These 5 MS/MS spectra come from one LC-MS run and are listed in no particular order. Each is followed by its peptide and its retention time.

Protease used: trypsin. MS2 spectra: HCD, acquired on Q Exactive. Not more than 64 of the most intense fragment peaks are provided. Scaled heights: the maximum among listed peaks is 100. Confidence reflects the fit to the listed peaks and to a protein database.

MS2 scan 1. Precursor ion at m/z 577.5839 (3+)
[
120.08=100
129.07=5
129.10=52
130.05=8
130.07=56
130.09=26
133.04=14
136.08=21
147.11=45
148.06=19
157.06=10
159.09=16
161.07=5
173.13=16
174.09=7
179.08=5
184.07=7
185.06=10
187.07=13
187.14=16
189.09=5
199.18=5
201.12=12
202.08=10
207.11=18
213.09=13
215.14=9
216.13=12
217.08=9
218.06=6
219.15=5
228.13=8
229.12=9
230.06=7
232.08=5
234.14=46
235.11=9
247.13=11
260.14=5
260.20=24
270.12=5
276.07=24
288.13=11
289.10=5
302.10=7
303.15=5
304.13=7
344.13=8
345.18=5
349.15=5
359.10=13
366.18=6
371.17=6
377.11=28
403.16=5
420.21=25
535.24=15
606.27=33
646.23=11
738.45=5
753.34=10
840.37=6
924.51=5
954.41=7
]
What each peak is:
  120.08 imm. F
  129.10 y_1-H2O+
  130.09 y_1-NH3+
  133.04 a_1+
  147.11 y_1+
  159.09 imm. W
  174.09 internal NS-CO
  184.07 internal NS-H2O
  187.07 internal AD
  187.14 internal TI-CO
  189.09 internal DT-CO
  202.08 internal NS
  207.11 internal SF-CO
  215.14 internal TI
  216.13 y_2-H2O+
  217.08 internal DT
  228.13 internal IN
  234.14 y_2+
  235.11 internal SF
  260.14 internal TW-CO
  270.12 internal TW-H2O
  276.07 b_2+
  288.13 internal TW
  302.10 internal DGE
  345.18 y_3-H2O+
  349.15 internal NSF
  359.10 b_3-H2O+
  377.11 b_3+
  403.16 internal DTW
  420.21 y_4+
  535.24 y_5+
  606.27 y_6+
  646.23 b_5-H2O+
  753.34 y_7+
  840.37 y_8+
  954.41 y_9+
Putative peptide: C[Carbamidomethyl]DTWTINSFADGESK - firm, 99%
RT: 30.2 min

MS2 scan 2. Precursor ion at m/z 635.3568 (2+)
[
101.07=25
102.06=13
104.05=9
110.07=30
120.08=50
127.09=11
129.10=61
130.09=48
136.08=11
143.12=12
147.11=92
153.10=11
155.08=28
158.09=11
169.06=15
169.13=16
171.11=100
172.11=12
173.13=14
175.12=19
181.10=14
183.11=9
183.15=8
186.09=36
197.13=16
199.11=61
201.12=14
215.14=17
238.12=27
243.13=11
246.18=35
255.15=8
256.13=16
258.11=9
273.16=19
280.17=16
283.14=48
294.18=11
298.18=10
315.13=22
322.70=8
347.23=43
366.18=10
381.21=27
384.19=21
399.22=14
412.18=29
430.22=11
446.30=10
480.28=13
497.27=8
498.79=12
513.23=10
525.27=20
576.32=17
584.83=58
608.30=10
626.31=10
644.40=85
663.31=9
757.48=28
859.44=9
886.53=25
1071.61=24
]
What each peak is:
  101.07 imm. Q
  102.06 imm. E
  127.09 internal PG-CO
  129.10 y_1-H2O+
  130.09 y_1-NH3+
  147.11 y_1+
  155.08 internal PG
  158.09 internal GQ-CO
  171.11 a_2+
  173.13 internal TV-CO
  181.10 b_2-H2O+
  183.11 internal TV-H2O
  186.09 internal GQ
  199.11 b_2+
  201.12 internal TV
  215.14 internal EL-CO
  238.12 b_3-H2O+
  243.13 internal EL
  246.18 y_2+
  256.13 b_3+
  258.11 internal QE
  280.17 internal PTV-H2O
  283.14 internal PGQ
  298.18 internal PTV
  315.13 internal GQE
  322.70 y_6++
  347.23 y_3+
  366.18 b_4-H2O+
  384.19 b_4+
  399.22 internal PTVT
  412.18 internal PGQE
  446.30 y_4+
  498.79 y_9-H2O++
  513.23 b_5+
  525.27 internal PGQEL
  576.32 y_11-NH3++
  584.83 y_11++
  608.30 b_6-H2O+
  626.31 b_6+
  644.40 y_6+
  757.48 y_7+
  886.53 y_8+
  1071.61 y_10+
Putative peptide: TPGQELPTVTVK - firm, 99%
RT: 18.8 min

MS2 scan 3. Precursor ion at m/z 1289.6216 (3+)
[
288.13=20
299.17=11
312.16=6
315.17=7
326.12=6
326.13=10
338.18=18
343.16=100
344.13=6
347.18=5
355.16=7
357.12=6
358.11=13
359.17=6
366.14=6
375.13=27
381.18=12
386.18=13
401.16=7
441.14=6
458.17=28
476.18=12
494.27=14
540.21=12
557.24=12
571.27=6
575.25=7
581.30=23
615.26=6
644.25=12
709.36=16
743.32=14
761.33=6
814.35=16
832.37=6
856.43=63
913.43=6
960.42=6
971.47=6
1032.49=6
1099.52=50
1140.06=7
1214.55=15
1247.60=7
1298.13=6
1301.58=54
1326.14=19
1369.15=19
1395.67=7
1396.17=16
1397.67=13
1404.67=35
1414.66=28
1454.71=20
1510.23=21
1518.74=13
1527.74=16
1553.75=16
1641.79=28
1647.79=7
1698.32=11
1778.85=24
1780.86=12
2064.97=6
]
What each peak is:
  288.13 internal TW
  299.17 internal AQV
  315.17 a_3+
  326.13 b_3-NH3+
  338.18 y_2+
  343.16 b_3+
  357.12 internal NEM-H2O
  359.17 internal TWA
  375.13 internal NEM
  386.18 internal WAQ
  476.18 internal NEMT
  494.27 y_4+
  557.24 b_5-H2O+
  575.25 b_5+
  581.30 y_5+
  709.36 y_6+
  743.32 b_6-H2O+
  761.33 b_6+
  814.35 b_7-H2O+
  832.37 b_7+
  856.43 y_7+
  960.42 b_8+
  971.47 y_8+
  1032.49 y_18++
  1099.52 y_9+
  1214.55 y_10+
  1247.60 y_22++
  1301.58 y_11+
  1369.15 y_25++
  1395.67 y_26-H2O++
  1396.17 y_26-NH3++
  1404.67 y_26++
  1414.66 y_12+
  1527.74 y_13+
  1553.75 y_29++
  1641.79 y_14+
  1778.85 y_15+
Putative peptide: VNEMTWAQVASGVTDLTGEVHNLISDQDFQSGVYR - firm, 99%
RT: 64.4 min

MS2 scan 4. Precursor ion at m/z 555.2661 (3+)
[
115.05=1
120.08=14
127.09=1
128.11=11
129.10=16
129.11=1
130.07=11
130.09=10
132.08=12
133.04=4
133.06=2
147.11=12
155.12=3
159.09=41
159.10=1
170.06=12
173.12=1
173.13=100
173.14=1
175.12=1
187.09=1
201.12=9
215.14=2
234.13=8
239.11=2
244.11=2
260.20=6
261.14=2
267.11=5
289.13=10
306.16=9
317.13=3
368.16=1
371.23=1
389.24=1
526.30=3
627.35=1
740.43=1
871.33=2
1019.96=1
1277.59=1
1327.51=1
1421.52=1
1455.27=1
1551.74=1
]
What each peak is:
  120.08 imm. F
  129.10 y_1-H2O+
  130.09 y_1-NH3+
  133.04 imm. C(cam)
  147.11 y_1+
  159.09 imm. W
  173.13 a_2+
  201.12 b_2+
  215.14 internal LT
  239.11 internal TH
  260.20 y_2+
  267.11 internal HE
  368.16 internal THE
  371.23 y_3-H2O+
  389.24 y_3+
  526.30 y_4+
  627.35 y_5+
  740.43 y_6+
  1277.59 y_10+
Putative peptide: TVWFDC[Carbamidomethyl]DLTHEIK - firm, 99%
RT: 31.0 min

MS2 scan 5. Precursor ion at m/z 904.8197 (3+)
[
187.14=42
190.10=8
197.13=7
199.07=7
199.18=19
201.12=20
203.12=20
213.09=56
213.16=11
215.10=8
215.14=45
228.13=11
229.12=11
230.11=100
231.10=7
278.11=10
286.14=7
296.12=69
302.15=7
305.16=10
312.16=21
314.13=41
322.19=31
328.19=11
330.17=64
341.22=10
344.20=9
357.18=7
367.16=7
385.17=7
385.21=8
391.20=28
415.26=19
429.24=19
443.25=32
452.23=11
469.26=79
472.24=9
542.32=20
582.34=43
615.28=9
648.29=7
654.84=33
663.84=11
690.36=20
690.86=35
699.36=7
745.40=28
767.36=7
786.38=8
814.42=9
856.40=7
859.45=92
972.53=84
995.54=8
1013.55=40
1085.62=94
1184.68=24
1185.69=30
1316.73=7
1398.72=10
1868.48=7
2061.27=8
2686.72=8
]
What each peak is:
  187.14 a_2+
  197.13 b_2-H2O+
  201.12 internal DI-CO
  213.09 internal DP
  213.16 internal IV
  215.14 b_2+
  228.13 internal IN
  229.12 internal DI
  278.11 internal NY
  296.12 internal PDT-H2O
  302.15 internal AMV
  305.16 y_2-NH3+
  312.16 b_3-H2O+
  314.13 internal PDT
  322.19 y_2+
  328.19 internal DIV
  330.17 b_3+
  341.22 internal LIN
  344.20 internal MVL
  385.17 internal PDTA
  391.20 internal INY
  415.26 a_4+
  429.24 internal TDIV
  443.25 b_4+
  452.23 y_3-NH3+
  469.26 y_3+
  472.24 internal KDLD
  542.32 b_5+
  582.34 y_4+
  615.28 internal PDTAMV
  654.84 b_12-H2O++
  663.84 b_12++
  690.36 b_13-H2O++
  699.36 b_13++
  745.40 y_5+
  814.42 b_15++
  859.45 y_6+
  972.53 y_7+
  995.54 b_9-H2O+
  1013.55 b_9+
  1085.62 y_8+
  1184.68 y_9+
  1185.69 y_9+ isotope
Putative peptide: ITDIVKDLDPDTAMVLINYIFFR - firm, 99%
RT: 77.5 min